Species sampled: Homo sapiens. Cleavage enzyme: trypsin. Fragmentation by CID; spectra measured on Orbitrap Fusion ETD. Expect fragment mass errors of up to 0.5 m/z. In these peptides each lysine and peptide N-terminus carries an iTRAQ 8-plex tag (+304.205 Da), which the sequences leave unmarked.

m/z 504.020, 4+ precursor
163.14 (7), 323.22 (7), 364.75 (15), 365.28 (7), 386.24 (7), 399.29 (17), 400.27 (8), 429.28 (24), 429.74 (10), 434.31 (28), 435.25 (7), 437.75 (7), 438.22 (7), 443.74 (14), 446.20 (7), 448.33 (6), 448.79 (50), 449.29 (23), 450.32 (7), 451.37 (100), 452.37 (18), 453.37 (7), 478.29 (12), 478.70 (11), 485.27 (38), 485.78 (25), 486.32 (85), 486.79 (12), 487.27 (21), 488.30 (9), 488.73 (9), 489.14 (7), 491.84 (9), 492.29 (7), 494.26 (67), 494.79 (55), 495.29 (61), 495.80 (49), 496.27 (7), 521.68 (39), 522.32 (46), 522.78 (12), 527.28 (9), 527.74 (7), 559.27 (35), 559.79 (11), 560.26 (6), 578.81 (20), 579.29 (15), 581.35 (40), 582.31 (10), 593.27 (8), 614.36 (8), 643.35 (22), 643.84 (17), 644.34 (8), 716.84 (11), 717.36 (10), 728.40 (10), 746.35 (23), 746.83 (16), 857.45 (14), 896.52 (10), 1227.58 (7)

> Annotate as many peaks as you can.
| m/z | ion |
|---|---|
| 364.75 | b3^2 |
| 434.31 | b1 |
| 435.25 | b1 13C |
| 448.79 | y5^2 |
| 451.37 | y1 |
| 452.37 | y1 13C |
| 485.78 | b5^2 |
| 522.32 | y2 or y6^2 |
| 559.27 | b6^2 |
| 578.81 | y7^2 |
| 581.35 | b2 |
| 582.31 | b2 13C |
| 643.35 | y8^2 |
| 716.84 | y9^2 |
| 728.40 | b3 |
| 746.35 | b9^2 |
| 857.45 | b4 |
| 896.52 | y5 |

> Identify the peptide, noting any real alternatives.
- EFFEIM[Oxidation]PNYAK - 99%